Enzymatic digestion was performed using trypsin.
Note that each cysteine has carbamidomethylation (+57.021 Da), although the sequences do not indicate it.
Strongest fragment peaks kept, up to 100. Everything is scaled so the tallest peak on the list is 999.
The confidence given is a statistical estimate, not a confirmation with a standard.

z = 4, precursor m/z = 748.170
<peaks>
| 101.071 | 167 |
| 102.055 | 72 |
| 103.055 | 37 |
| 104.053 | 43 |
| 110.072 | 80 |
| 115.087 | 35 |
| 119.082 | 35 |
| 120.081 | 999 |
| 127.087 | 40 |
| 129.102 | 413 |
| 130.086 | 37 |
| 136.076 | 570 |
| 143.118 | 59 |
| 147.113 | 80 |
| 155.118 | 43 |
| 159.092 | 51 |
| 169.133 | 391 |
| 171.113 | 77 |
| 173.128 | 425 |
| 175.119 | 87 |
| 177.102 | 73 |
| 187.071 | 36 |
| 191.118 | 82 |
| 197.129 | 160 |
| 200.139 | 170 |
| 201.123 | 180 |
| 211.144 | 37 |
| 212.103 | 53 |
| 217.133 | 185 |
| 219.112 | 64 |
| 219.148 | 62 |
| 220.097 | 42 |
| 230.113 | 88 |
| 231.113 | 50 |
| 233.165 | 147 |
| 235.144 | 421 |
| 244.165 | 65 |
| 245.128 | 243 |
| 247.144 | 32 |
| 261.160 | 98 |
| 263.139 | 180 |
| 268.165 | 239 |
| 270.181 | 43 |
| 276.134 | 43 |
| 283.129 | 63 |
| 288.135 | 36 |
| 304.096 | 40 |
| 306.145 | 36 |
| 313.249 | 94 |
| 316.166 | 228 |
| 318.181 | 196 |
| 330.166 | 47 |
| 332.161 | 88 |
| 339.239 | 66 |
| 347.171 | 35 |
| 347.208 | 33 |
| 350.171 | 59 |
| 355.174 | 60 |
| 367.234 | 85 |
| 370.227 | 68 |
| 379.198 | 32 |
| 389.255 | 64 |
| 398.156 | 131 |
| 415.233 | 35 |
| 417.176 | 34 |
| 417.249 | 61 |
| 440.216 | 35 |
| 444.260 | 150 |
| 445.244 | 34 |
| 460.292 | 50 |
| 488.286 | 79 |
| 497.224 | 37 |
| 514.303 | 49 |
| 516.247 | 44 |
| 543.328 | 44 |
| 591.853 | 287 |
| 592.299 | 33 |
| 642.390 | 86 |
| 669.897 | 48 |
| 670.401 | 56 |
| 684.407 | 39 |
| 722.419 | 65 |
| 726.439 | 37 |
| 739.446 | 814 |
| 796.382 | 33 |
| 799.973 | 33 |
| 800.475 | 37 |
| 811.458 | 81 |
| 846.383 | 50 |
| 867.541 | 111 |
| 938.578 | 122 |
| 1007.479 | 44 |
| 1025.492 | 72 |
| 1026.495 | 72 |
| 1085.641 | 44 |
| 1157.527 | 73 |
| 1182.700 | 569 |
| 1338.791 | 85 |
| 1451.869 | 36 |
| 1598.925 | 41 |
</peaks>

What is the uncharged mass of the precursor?
2988.651 Da, which is the difference m/z − 1.00728 multiplied by 4.

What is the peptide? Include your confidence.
{"YVSLEGFTQPVAVFLGVPFAKPPLGSLR": 0.99}

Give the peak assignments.
101.071: Imm-Q, 102.055: Imm-E, 120.081: Imm-F, 136.076: Imm-Y, 143.118: VA-CO internal, 169.133: PV-CO internal, 171.113: VA internal, 173.128: SL-CO internal, 175.119: y1, 187.071: EG internal, 191.118: FA-CO internal, 197.129: PV internal, 200.139: AK internal, 201.123: SL internal, 211.144: PL internal, 212.103: TQ-H2O internal, 219.112: FA internal, 219.148: VF-CO internal, 230.113: TQ internal, 233.165: FL-CO internal, 235.144: a2, 245.128: b2-H2O, 247.144: VF internal, 261.160: FL internal, 263.139: b2, 268.165: PVA internal, 270.181: VAV internal, 288.135: GFT-H2O internal, 306.145: GFT internal, 316.166: PFA internal, 318.181: AVF internal, 330.166: SLE internal, 332.161: b3-H2O, 347.208: FAK internal, 350.171: b3, 367.234: PVAV internal, 370.227: y7^2+, 415.233: y4-NH3, 417.249: VAVF internal, 444.260: PFAK internal, 445.244: b4-H2O, 514.303: PVAVF internal, 543.328: y10^2+, 591.853: y11^2+, 592.299: b5, 642.390: y6, 669.897: y13^2+, 670.401: y13^2+ M+1, 722.419: y7-NH3, 726.439: y14^2+, 739.446: y7, 796.382: b7, 799.973: y15^2+, 800.475: y15^2+ M+1, 867.541: y8, 938.578: y9, 1007.479: b9-H2O, 1025.492: b9, 1026.495: b9 M+1, 1085.641: y10, 1182.700: y11, 1338.791: y13, 1451.869: y14